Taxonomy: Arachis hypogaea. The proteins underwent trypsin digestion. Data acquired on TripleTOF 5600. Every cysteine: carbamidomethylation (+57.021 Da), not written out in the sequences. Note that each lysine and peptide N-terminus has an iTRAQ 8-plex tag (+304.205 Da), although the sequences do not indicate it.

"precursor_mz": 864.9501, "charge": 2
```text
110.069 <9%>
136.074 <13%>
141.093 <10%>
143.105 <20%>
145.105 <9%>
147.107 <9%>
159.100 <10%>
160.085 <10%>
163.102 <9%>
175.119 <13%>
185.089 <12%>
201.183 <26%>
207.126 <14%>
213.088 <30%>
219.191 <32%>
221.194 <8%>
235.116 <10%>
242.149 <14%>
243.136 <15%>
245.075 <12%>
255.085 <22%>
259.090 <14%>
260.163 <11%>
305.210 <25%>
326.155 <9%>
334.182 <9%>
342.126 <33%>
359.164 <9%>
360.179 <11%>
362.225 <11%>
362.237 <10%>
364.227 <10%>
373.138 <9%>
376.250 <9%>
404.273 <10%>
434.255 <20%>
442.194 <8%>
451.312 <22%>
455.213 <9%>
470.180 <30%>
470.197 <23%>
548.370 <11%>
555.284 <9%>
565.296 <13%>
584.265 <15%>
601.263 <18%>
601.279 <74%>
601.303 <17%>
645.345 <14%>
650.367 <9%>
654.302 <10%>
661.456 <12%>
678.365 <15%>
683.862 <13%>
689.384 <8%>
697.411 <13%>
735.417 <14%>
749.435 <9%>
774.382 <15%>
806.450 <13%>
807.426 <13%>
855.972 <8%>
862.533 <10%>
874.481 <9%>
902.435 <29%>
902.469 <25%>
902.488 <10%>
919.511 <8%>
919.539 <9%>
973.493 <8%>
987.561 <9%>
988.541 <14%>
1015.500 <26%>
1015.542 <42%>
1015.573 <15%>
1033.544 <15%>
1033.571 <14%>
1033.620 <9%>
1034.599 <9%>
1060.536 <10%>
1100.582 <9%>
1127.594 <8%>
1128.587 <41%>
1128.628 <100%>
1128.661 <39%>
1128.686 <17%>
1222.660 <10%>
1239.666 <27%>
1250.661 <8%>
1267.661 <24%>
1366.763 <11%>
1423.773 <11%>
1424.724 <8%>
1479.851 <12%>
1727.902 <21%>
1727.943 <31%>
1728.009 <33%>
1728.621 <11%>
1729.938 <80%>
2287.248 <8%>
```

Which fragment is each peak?
243.136 y2-NH3; 260.163 y2; 362.237 b1; 584.265 y5-NH3; 601.279 y5; 645.345 b4; 774.382 b5; 902.469 b6; 1015.542 b7; 1128.628 b8

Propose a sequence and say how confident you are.
GPGEEQLLPDEQI
How sure: 99%
Alternatives: -